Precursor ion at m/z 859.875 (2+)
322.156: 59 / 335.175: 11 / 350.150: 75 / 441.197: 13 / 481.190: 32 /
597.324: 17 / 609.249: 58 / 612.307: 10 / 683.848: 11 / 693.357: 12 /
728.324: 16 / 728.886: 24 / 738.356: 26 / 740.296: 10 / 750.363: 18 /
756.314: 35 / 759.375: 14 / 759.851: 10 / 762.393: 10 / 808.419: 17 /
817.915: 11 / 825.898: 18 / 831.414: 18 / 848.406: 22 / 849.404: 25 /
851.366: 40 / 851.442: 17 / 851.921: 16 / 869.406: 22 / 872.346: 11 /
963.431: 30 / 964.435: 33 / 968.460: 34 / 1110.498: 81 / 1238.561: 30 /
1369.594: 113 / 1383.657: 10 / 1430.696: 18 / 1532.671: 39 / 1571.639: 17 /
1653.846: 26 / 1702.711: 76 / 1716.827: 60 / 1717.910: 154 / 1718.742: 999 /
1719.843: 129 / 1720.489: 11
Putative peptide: WYMQFDDDEK(hib)QK
Conf.: 85%
Formula: C77H107N17O26S; Calculated monoisotopic mass: 1717.7294 Da; Share of listed intensity explained: 65%; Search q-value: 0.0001; Protein's organism: Mus musculus; Precursor neutral mass: 1717.735 Da
Explained peaks:
a2+: 322.16
b2+: 350.15
b3+: 481.19
b4+: 609.25
a5+: 728.32
b5+: 756.31
y6+: 848.41
prec-NH3++: 851.37
y7+: 963.43
y7+ iso1: 964.44
y8+: 1110.50
y9+: 1238.56
y10+: 1369.59
y11+: 1532.67
prec+: 1718.74

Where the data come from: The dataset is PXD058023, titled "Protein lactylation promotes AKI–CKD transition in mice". The sample was sourced from Mus musculus. Conditions of this sample: material: kidney. Protease: trypsin. The experiment used timsTOF Pro as its mass spectrometer. Where isotope peaks gave a fragment's charge, it was converted to its singly charged m/z.